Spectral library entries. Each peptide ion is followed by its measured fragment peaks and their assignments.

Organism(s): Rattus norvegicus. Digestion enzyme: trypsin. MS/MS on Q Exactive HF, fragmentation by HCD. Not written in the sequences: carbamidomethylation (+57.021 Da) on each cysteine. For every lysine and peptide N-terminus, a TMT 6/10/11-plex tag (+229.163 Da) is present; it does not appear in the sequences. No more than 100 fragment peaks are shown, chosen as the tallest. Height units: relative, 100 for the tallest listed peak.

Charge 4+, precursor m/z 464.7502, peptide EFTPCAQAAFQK
picco 101.071 int. 15 <imm Q>
picco 103.055 int. 3
picco 115.087 int. 9
picco 120.081 int. 96 <imm F>
picco 133.043 int. 5 <imm C(cam)>
picco 136.076 int. 4
picco 143.119 int. 4
picco 157.076 int. 4
picco 158.060 int. 4
picco 165.102 int. 4
picco 167.082 int. 5
picco 175.087 int. 17
picco 185.071 int. 6
picco 200.103 int. 12
picco 230.097 int. 7
picco 230.171 int. 40 <intact tag>
picco 237.168 int. 22
picco 238.119 int. 3
picco 240.077 int. 4
picco 243.666 int. 6
picco 244.156 int. 5 <y2-NH3 2+>
picco 258.091 int. 14
picco 271.140 int. 6 <AQA internal>
picco 276.135 int. 3
picco 281.166 int. 6
picco 301.207 int. 6
picco 304.168 int. 3
picco 304.299 int. 3
picco 309.185 int. 23
picco 317.694 int. 3 <y3-NH3 2+>
picco 329.127 int. 8 <PCA internal>
picco 331.220 int. 5 <a1>
picco 343.256 int. 5
picco 343.690 int. 3
picco 346.157 int. 5
picco 351.652 int. 3
picco 359.212 int. 29 <b1>
picco 360.136 int. 3 <CAQ internal>
picco 361.028 int. 3
picco 361.207 int. 5
picco 372.245 int. 9
picco 375.273 int. 4
picco 376.276 int. 100 <y1>
picco 387.206 int. 4
picco 402.255 int. 6
picco 422.725 int. 10
picco 423.704 int. 4
picco 432.710 int. 3
picco 433.298 int. 57
picco 436.279 int. 4
picco 436.785 int. 18
picco 447.313 int. 3
picco 456.340 int. 3
picco 457.187 int. 13 <PCAQ internal>
picco 468.232 int. 4
picco 471.314 int. 13
picco 473.329 int. 63
picco 478.286 int. 9 <a2>
picco 486.322 int. 12 <y2-H2O>
picco 487.309 int. 25 <y2-NH3>
picco 501.324 int. 5
picco 504.335 int. 41 <y2>
picco 506.281 int. 42 <b2>
picco 523.255 int. 3
picco 528.224 int. 8 <PCAQA internal>
picco 543.332 int. 5
picco 543.832 int. 58
picco 561.355 int. 3
picco 563.301 int. 6
picco 567.775 int. 5
picco 579.335 int. 6 <a3>
picco 586.336 int. 8
picco 588.357 int. 6
picco 589.315 int. 8 <b3-H2O>
picco 593.367 int. 14
picco 599.261 int. 5 <PCAQAA internal>
picco 599.371 int. 4
picco 607.329 int. 47 <b3>
picco 615.362 int. 5
picco 616.368 int. 11
picco 617.363 int. 21
picco 619.858 int. 3
picco 622.884 int. 3
picco 627.371 int. 9
picco 627.877 int. 34
picco 633.356 int. 10
picco 635.372 int. 10
picco 636.884 int. 20
picco 643.363 int. 37
picco 645.377 int. 25
picco 651.403 int. 23 <y3>
picco 722.440 int. 10 <y4>
picco 728.460 int. 5
picco 729.449 int. 3
picco 756.455 int. 6
picco 758.466 int. 4
picco 773.399 int. 8
picco 793.478 int. 9 <y5>
picco 864.415 int. 8 <b5>
picco 935.445 int. 6 <b6>
P(correct): 99%

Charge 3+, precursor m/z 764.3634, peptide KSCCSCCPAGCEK
picco 107.968 int. 10
picco 133.043 int. 5 <imm C(cam)>
picco 138.055 int. 4
picco 141.102 int. 5
picco 144.242 int. 4
picco 162.718 int. 4
picco 183.673 int. 3
picco 204.087 int. 5
picco 217.107 int. 36
picco 217.133 int. 12
picco 227.026 int. 4
picco 230.171 int. 36 <intact tag>
picco 248.181 int. 4
picco 257.974 int. 4
picco 304.299 int. 11
picco 336.727 int. 4
picco 376.275 int. 30 <y1>
picco 445.734 int. 27 <y6 2+>
picco 483.769 int. 6
picco 497.768 int. 8 <b4 2+>
picco 505.321 int. 19 <y2>
picco 525.749 int. 7 <y7 2+>
picco 527.281 int. 9
picco 541.278 int. 11 <b5 2+>
picco 587.436 int. 5 <b1>
picco 607.300 int. 14
picco 621.298 int. 22 <b6 2+>
picco 629.810 int. 5
picco 637.350 int. 4
picco 641.816 int. 5
picco 655.803 int. 18
picco 656.820 int. 5
picco 665.358 int. 18 <y3>
picco 674.465 int. 4 <b2>
picco 682.337 int. 5
picco 687.316 int. 62
picco 701.311 int. 61 <b7 2+>
picco 721.366 int. 6
picco 722.373 int. 61 <y4>
picco 734.029 int. 4
picco 734.360 int. 10
picco 736.352 int. 5
picco 755.374 int. 7
picco 758.682 int. 9 <prec-NH3 3+>
picco 771.350 int. 5
picco 771.852 int. 7
picco 785.352 int. 21 <b9 2+>
picco 786.843 int. 6
picco 793.411 int. 29 <y5>
picco 813.861 int. 12 <b10 2+>
picco 814.379 int. 6
picco 822.385 int. 5
picco 890.309 int. 3
picco 890.461 int. 100 <y6>
picco 890.659 int. 6
picco 893.896 int. 6 <b11 2+>
picco 894.378 int. 5
picco 958.402 int. 6 <b12 2+>
picco 959.380 int. 5
picco 967.926 int. 5
picco 1031.951 int. 7
picco 1050.488 int. 12 <y7>
picco 1058.974 int. 5
picco 1060.464 int. 5
picco 1066.982 int. 15
picco 1067.475 int. 56
picco 1213.583 int. 5 <a6>
picco 1241.579 int. 8 <b6>
picco 1310.597 int. 6
picco 1373.625 int. 9 <a7>
picco 1401.595 int. 11 <b7>
picco 1457.573 int. 5 <y10>
P(correct): 99%